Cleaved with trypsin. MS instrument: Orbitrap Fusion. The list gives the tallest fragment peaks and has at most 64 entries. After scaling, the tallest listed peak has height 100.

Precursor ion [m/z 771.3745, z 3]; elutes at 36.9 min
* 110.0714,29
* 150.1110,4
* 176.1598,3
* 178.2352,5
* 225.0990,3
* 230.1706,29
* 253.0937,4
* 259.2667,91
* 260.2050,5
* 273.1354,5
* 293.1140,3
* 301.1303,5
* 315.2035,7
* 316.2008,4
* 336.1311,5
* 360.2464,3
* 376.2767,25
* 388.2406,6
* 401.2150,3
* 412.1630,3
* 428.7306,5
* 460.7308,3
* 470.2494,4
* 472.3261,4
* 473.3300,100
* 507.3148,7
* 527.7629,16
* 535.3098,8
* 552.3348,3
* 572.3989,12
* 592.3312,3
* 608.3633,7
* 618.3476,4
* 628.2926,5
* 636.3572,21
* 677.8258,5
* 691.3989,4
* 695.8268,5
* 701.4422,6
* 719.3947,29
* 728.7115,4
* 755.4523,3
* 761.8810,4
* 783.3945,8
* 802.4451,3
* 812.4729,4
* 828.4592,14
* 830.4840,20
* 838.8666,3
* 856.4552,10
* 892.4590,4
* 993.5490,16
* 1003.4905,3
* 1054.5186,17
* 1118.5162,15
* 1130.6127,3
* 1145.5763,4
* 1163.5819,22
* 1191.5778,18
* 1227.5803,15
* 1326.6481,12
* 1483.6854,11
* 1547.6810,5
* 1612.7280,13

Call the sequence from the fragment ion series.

Charge 3+ and m/z 771.3745 put the neutral mass of the precursor at 2311.102 Da.

y series, reading in from the C-terminus, initial value water plus a proton (19.018):
y1 376.2767: +357.2589 = K(+229.16)
y2 473.3300: +97.0533 = P
y3 572.3989: +99.0689 = V
y4 701.4422: +129.0433 = E
y5 830.4840: +129.0418 = E
y6 993.5490: +163.0650 = Y
y7 1130.6127: +137.0637 = H
From: last y ion; to: whole peptide (MH+); difference: 1181.50 = an open gap

b-ion series, N-terminus onward, starting at 1.007 (a proton):
b2 388.2406: +387.2333 = a gap that could be A + S, or G + T, after taking off the terminal +229.16
b3 535.3098: +147.0692 = F
b4 636.3572: +101.0474 = T
b5 783.3945: +147.0373 = M(+15.99)

From b 783.3945, y 1130.6127 and the neutral mass: 399.11 = an open gap

Partial sequence: [387.2333 Da]FTM(+15.99)[399.11 Da]HYEEVPK(+229.16).

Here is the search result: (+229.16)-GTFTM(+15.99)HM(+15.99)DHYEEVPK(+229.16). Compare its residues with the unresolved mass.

Gap 387.2333 -> (+229.16)-GT (387.232)
Gap 399.11 -> HM(+15.99)D (399.121)
Calculated mass 2311.102 Da; observed 2311.102 Da.

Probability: 99%
Identified fragments: y2 at 473.3300 | imm. H at 110.0714 | whole tag at 230.1706 | b5-CH4SO at 719.3947 | y1 at 376.2767 | b4 at 636.3572 | y5 at 830.4840 | y6 at 993.5490 | b8-CH4SO at 1118.5162 | y3 at 572.3989 | b6-CH4SO at 856.4552 | b5 at 783.3945 | b3 at 535.3098 | a3 at 507.3148 | a4 at 608.3633 | y4 at 701.4422 | b2 at 388.2406 | b11-CH4SO at 1547.6810 | y5-H2O at 812.4729 | b4-H2O at 618.3476 | y7 at 1130.6127 | b7-CH4SO at 1003.4905 | a2 at 360.2464 | b6^2 at 460.7308